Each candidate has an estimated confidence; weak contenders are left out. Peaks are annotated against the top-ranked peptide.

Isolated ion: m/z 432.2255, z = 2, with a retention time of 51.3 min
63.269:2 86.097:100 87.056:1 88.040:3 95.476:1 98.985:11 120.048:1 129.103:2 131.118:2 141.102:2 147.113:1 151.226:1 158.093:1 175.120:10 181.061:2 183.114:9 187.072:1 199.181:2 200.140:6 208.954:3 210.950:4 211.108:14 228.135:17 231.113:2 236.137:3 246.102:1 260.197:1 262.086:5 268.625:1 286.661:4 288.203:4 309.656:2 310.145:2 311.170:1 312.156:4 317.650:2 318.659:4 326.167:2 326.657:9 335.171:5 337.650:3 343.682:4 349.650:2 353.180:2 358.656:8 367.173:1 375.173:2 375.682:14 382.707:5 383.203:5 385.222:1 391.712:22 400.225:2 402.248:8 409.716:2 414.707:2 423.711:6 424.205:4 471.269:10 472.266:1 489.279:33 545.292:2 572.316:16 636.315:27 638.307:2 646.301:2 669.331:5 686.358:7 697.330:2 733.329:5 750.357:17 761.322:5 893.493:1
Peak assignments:
- immonium L/I, 86.097
- immonium N, 87.056
- y1-17, 158.093
- y1, 175.120
- a2, 200.140
- b2-17, 211.108
- b2, 228.135
- y4-18^2, 236.137
- int(NM[Oxidation]), 262.086
- y5-64^2, 286.661
- y2, 288.203
- y5-18^2, 309.656
- y5-17^2, 310.145
- b3-64, 311.170
- y5^2, 318.659
- y6-64^2, 343.682
- y6-17^2, 367.173
- b3, 375.173
- y6^2, 375.682
- y3-17, 385.222
- p-64^2, 400.225
- y3, 402.248
- p-17^2, 423.711
- y4-18, 471.269
- y4, 489.279
- y5-64, 572.316
- y5, 636.315
- y6-64, 686.358
- y6-17, 733.329
- y6, 750.357
ID: LNM[Oxidation]SNIR (almost certain, 99%)
Modified residues: oxidation on M3; Elemental formula: C34H62N12O12S; Theoretical neutral mass: 862.4331 Da; Precursor error: +3.9 ppm; Share of listed intensity explained: 69%; Protein match: RNA polymerase-associated protein RTF1 (RTF1, P53064); Position in protein: 461-467; Taxon: Saccharomyces cerevisiae; Neutral mass: 862.436 Da; Order not fixed by the main ion series: none

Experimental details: Species sampled: Saccharomyces cerevisiae. Conditions of this sample: treatment: anti-FLAG pull-down (bait Xrn1-FLAG); extract: SDS-PAGE in-gel tryptic digest. Cleaved with trypsin. The instrument was Q Exactive, and the fragmentation method was HCD.